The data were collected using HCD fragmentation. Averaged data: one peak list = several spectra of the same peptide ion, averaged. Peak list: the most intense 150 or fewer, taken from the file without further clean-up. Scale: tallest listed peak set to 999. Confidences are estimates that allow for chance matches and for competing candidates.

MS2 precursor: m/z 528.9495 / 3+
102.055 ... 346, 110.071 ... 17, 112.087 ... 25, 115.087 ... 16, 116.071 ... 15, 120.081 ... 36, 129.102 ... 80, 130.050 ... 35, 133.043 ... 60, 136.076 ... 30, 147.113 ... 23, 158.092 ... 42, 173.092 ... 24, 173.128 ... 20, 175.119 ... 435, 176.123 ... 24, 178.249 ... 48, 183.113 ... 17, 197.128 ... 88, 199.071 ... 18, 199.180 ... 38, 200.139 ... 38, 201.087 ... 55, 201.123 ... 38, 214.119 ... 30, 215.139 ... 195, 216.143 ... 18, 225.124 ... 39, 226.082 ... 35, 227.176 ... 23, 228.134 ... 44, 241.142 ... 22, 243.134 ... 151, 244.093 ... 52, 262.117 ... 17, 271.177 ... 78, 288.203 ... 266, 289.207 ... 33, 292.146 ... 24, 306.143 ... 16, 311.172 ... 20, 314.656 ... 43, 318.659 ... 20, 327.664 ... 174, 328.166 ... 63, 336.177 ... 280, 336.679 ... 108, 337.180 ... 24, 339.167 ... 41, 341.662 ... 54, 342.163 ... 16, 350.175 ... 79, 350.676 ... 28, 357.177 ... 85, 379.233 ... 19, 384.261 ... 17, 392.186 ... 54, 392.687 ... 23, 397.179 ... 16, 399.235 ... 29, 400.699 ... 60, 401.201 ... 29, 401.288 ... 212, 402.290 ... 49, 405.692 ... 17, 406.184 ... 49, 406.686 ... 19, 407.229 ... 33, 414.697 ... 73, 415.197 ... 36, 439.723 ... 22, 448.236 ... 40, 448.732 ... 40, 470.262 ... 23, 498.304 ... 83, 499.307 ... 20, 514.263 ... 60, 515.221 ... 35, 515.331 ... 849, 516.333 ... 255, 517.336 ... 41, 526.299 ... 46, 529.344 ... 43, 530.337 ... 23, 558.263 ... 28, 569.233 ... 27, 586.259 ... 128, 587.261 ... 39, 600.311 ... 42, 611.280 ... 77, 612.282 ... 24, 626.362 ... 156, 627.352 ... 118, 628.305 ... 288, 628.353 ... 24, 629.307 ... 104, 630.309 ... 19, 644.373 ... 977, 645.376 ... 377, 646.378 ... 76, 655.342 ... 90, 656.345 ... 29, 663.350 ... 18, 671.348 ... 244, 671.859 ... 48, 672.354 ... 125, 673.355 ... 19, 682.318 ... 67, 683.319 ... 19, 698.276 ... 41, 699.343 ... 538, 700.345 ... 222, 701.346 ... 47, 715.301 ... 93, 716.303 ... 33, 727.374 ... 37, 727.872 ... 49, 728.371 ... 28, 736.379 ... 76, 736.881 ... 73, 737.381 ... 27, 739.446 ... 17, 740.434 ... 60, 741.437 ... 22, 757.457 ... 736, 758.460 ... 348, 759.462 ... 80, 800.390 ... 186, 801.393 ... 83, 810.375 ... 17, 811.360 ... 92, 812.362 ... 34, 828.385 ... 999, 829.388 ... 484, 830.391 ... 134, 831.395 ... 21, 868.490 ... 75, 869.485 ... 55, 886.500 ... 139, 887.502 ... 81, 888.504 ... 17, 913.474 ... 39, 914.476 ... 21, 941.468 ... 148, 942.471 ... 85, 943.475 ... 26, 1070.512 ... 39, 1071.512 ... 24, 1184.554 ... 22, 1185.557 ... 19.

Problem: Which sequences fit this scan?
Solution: LERDNAELENLIR [almost certain, 99%]

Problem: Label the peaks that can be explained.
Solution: immonium E at 102.055, immonium R-NH3 at 112.087, y1-NH3+ at 158.092, int AE-CO at 173.092, y1+ at 175.119, y1+ iso1 at 176.123, int LI-CO at 199.180, int NL-CO at 200.139, int AE at 201.087, a2+ at 215.139, a2+ iso1 at 216.143, b2-H2O+ at 225.124, int EN-H2O at 226.082, int LI at 227.176, int NL at 228.134, b2+ at 243.134, int EN at 244.093, y2-NH3+ at 271.177, y2+ at 288.203, y2+ iso1 at 289.207, b5-NH3++ at 306.143, b5++ at 314.656, int LEN-H2O at 339.167, b6-NH3++ at 341.662, b6-NH3++ iso1 at 342.163, b6++ at 350.175, b6++ iso1 at 350.676, int LEN at 357.177, y6++ at 379.233, y3-NH3+ at 384.261, b3+ at 399.235, y3+ at 401.288, y3+ iso1 at 402.290, b7-H2O++ at 405.692, b7-NH3++ at 406.184, b7-NH3++ iso1 at 406.686, b7++ at 414.697, b7++ iso1 at 415.197, y11+++ at 448.236, y8-H2O++ at 470.262, y4-NH3+ at 498.304, y4-NH3+ iso1 at 499.307, b4+ at 514.263, int ERDN at 515.221, y4+ at 515.331, y4+ iso1 at 516.333, y4+ iso2 at 517.336, a5+ at 600.311, b5-NH3+ at 611.280, b5-NH3+ iso1 at 612.282, y5-H2O+ at 626.362, y5-NH3+ at 627.352, b5+ at 628.305, y5-NH3+ iso1 at 628.353, b5+ iso1 at 629.307, b5+ iso2 at 630.309, y5+ at 644.373, y5+ iso1 at 645.376, y5+ iso2 at 646.378, y11-NH3++ at 663.350, a6+ at 671.348, y11++ at 671.859, a6+ iso1 at 672.354, a6+ iso2 at 673.355, b6-NH3+ at 682.318, b6-NH3+ iso1 at 683.319, b6+ at 699.343, b6+ iso1 at 700.345, b6+ iso2 at 701.346, y12-H2O++ at 727.374, y12-NH3++ at 727.872, y12-NH3++ iso1 at 728.371, y12++ at 736.379, y12++ iso1 at 736.881, y12++ iso2 at 737.381, y6-H2O+ at 739.446, y6-NH3+ at 740.434, y6-NH3+ iso1 at 741.437, y6+ at 757.457, y6+ iso1 at 758.460, y6+ iso2 at 759.462, a7+ at 800.390, a7+ iso1 at 801.393, b7-H2O+ at 810.375, b7-NH3+ at 811.360, b7-NH3+ iso1 at 812.362, b7+ at 828.385, b7+ iso1 at 829.388, b7+ iso2 at 830.391, b7+ iso3 at 831.395, y7-H2O+ at 868.490, y7-H2O+ iso1 at 869.485, y7+ at 886.500, y7+ iso1 at 887.502, y7+ iso2 at 888.504, a8+ at 913.474, a8+ iso1 at 914.476, b8+ at 941.468, b8+ iso1 at 942.471, b8+ iso2 at 943.475, b9+ at 1070.512, b9+ iso1 at 1071.512, b10+ at 1184.554, b10+ iso1 at 1185.557